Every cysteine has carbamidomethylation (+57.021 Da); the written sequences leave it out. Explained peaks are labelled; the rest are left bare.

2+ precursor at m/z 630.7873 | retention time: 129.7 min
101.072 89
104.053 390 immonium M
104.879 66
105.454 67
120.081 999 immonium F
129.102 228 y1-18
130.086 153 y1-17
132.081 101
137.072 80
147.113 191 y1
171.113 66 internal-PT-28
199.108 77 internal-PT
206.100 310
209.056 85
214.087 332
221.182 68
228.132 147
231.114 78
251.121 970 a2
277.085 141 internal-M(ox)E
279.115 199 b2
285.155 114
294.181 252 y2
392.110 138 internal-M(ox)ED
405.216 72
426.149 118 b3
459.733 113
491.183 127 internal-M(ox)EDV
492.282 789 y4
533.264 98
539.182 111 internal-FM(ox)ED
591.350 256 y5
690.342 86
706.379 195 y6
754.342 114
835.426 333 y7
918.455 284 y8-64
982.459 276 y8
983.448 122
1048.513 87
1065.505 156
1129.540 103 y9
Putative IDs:
* MFM(ox)EDVPTFK	99%
Chemical formula: C57H85N11O17S2 | Theoretical neutral mass: 1259.5566 Da | Intensity explained: 73% | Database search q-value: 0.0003 | Taxon: Physcomitrium patens

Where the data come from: Derived from Physcomitrium patens. Conditions of this sample: material: protonema; treatment: high light; time: 1 h; mixed genotypes: wild type background (plastid roGFP2 sensor line) and gr1 knockout. The proteins underwent trypsin digestion. The instrument was Q Exactive, and the fragmentation method was HCD.